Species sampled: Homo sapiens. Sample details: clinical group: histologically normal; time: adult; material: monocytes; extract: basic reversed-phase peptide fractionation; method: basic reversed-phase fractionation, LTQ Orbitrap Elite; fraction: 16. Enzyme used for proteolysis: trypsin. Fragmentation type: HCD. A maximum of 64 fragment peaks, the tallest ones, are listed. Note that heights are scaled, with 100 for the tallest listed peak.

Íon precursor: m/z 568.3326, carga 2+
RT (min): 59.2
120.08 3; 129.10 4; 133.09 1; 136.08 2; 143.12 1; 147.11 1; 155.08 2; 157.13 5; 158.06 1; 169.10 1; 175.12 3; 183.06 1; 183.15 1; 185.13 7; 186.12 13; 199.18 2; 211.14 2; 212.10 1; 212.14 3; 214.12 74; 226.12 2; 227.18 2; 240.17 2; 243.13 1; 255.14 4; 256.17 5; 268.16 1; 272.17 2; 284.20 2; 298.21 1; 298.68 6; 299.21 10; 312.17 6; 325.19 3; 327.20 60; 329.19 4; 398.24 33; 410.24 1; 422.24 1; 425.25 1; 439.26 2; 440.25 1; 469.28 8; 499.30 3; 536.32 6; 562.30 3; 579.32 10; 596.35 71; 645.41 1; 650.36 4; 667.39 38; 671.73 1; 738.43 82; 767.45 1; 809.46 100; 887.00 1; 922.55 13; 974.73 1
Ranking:
#1 (carb)-GLLAAAPGLGPR [very high, 99%]
PTMs: carbamylation on the N-terminus
Chemical formula: C50H86N16O14
Calculated mass: 1134.6509 Da
Mass error: -0.3 ppm
Intensity explained: 92%
Bonds covered: 9 of 11
From protein: Uncharacterized protein CXorf38 (CXorf38, Q8TB03)
Protein positions: 46-57
Taxon: Homo sapiens
Residues the ladder does not order: G1-L2, G8-L9
Marked peaks: 155.08 is int PG | 157.13 is int LA-CO | 169.10 is int AP | 175.12 is y1 | 185.13 is int LA | 186.12 is a2 | 199.18 is int LL-CO | 214.12 is b2 | 226.12 is int APG | 227.18 is int LL | 255.14 is y2-NH3 | 256.17 is int LAA | 268.16 is int PGL | 272.17 is y2 | 298.21 is int LLA | 298.68 is y6(2+) | 299.21 is a3 | 312.17 is y3-NH3 | 325.19 is int PGLG | 327.20 is b3 | 329.19 is y3 | 398.24 is b4 | 422.24 is int PGLGP | 425.25 is y4-NH3 | 469.28 is b5 | 499.30 is y5 | 579.32 is y6-NH3 | 596.35 is y6 | 650.36 is y7-NH3 | 667.39 is y7 | 738.43 is y8 | 809.46 is y9 | 922.55 is y10